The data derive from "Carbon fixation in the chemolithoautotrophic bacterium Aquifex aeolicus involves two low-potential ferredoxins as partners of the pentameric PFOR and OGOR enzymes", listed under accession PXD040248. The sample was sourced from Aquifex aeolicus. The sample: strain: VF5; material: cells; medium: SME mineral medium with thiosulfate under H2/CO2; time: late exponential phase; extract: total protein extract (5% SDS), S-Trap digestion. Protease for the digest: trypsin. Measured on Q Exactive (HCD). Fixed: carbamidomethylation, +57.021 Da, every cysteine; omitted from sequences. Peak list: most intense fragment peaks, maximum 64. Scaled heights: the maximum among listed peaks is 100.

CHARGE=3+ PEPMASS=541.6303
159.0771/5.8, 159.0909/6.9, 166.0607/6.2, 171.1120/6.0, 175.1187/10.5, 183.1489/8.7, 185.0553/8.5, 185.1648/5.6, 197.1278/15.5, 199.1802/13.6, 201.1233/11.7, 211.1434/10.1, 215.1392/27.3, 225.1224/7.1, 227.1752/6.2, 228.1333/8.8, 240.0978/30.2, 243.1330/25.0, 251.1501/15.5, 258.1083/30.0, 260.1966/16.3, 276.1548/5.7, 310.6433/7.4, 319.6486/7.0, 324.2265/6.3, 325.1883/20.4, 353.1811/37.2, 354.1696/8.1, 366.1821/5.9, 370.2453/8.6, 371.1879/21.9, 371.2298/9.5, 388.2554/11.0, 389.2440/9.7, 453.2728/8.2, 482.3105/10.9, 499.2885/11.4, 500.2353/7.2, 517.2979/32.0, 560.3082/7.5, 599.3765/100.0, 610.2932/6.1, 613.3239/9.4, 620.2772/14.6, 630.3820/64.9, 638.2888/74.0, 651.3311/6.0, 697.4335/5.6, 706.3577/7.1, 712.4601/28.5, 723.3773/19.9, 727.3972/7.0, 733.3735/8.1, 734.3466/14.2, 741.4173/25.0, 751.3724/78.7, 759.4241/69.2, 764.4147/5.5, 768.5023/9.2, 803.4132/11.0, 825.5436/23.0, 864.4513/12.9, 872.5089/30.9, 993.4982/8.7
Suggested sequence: IHDNTGLLELEQIK 99%
Molecular formula: C71H119N19O24; Monoisotopic mass: 1621.8675 Da; Share of listed intensity explained: 60%; Source protein: Bacteriocin (aq_1760, O67639); Location: 198-211; Organism: Aquifex aeolicus
Peak assignments:
159.0771/5.8 (internal TG), 159.0909/6.9 (unassigned), 166.0607/6.2 (unassigned), 171.1120/6.0 (internal GL), 175.1187/10.5 (unassigned), 183.1489/8.7 (unassigned), 185.0553/8.5 (unassigned), 185.1648/5.6 (unassigned), 197.1278/15.5 (unassigned), 199.1802/13.6 (internal LL-CO), 201.1233/11.7 (unassigned), 211.1434/10.1 (unassigned), 215.1392/27.3 (internal LE-CO), 225.1224/7.1 (internal LE-H2O), 227.1752/6.2 (internal LL), 228.1333/8.8 (unassigned), 240.0978/30.2 (internal EQ-H2O), 243.1330/25.0 (internal LE), 251.1501/15.5 (b2+), 258.1083/30.0 (internal EQ), 260.1966/16.3 (y2+), 276.1548/5.7 (unassigned), 310.6433/7.4 (b6-H2O++), 319.6486/7.0 (b6++), 324.2265/6.3 (unassigned), 325.1883/20.4 (unassigned), 353.1811/37.2 (unassigned), 354.1696/8.1 (unassigned), 366.1821/5.9 (unassigned), 370.2453/8.6 (y3-H2O+), 371.1879/21.9 (unassigned), 371.2298/9.5 (y3-NH3+), 388.2554/11.0 (y3+), 389.2440/9.7 (unassigned), 453.2728/8.2 (unassigned), 482.3105/10.9 (unassigned), 499.2885/11.4 (y4-H2O+), 500.2353/7.2 (internal ELEQ), 517.2979/32.0 (y4+), 560.3082/7.5 (unassigned), 599.3765/100.0 (unassigned), 610.2932/6.1 (a6+), 613.3239/9.4 (unassigned), 620.2772/14.6 (b6-H2O+), 630.3820/64.9 (y5+), 638.2888/74.0 (b6+), 651.3311/6.0 (unassigned), 697.4335/5.6 (unassigned), 706.3577/7.1 (unassigned), 712.4601/28.5 (unassigned), 723.3773/19.9 (a7+), 727.3972/7.0 (unassigned), 733.3735/8.1 (unassigned), 734.3466/14.2 (b7-NH3+), 741.4173/25.0 (y6-H2O+), 751.3724/78.7 (b7+), 759.4241/69.2 (y6+), 764.4147/5.5 (unassigned), 768.5023/9.2 (unassigned), 803.4132/11.0 (unassigned), 825.5436/23.0 (unassigned), 864.4513/12.9 (b8+), 872.5089/30.9 (y7+), 993.4982/8.7 (b9+)